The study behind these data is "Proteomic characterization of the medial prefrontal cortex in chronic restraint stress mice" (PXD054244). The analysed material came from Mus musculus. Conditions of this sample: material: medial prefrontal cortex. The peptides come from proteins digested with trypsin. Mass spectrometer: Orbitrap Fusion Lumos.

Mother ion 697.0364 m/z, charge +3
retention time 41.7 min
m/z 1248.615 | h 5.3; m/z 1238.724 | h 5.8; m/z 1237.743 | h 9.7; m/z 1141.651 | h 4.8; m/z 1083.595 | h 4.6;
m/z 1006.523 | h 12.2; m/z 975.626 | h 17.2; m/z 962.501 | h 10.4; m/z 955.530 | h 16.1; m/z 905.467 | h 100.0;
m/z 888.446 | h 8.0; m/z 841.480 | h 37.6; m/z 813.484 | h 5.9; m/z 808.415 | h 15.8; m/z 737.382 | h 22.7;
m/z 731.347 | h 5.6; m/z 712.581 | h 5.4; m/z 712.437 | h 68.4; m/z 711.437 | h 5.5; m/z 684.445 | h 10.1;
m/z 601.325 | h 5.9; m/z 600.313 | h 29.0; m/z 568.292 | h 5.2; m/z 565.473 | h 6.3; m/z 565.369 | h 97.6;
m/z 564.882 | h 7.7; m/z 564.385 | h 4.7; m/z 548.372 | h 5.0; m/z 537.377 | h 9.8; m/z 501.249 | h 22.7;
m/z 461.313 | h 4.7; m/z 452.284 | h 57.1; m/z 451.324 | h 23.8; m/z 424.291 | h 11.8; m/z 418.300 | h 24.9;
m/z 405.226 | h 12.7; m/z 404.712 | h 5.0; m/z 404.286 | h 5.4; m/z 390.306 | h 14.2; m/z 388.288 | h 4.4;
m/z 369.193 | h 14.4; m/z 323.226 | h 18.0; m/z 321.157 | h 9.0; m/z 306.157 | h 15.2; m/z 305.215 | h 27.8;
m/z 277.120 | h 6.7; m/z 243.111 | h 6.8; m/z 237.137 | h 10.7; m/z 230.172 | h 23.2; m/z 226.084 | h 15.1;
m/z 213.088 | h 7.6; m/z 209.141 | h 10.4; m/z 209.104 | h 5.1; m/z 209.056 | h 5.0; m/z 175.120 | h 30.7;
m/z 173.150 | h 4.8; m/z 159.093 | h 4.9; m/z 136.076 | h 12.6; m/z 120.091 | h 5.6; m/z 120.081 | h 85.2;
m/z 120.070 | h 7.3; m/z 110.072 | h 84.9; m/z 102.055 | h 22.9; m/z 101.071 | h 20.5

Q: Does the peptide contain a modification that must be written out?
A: Yes: a TMTpro tag on the N-terminus.

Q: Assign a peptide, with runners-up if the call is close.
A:
#1 (+304.21)-FLFENQTPAHVYYR [confident, 99%]

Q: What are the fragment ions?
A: 905.467 (y7), 565.369 (b2), 120.081 (imm(F)), 110.072 (imm(H)), 712.437 (b3), 452.284 (b1), 841.480 (b4), 175.120 (y1), 600.313 (y4), 305.215 (cleaved tag), 102.055 (imm(E)), 737.382 (y5), 501.249 (y3), 101.071 (imm(Q)), 955.530 (b5), 808.415 (y6), 306.157 (PAH internal), 369.193 (y5^2), 405.226 (PAHV internal), 136.076 (imm(Y)), 1006.523 (y8), 424.291 (a1), 237.137 (HV internal), 209.141 (HV-28 internal), 684.445 (a3), 537.377 (a2), 321.157 (y2-17), 888.446 (y7-17), 243.111 (NQ internal), 277.120 (FE internal), 813.484 (a4), 1248.615 (y10), 568.292 (PAHVY internal), 209.104 (AH internal), 404.712 (y6^2), 1083.595 (b6)

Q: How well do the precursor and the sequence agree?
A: The expected m/z is 697.0324, making the error +5.7 ppm.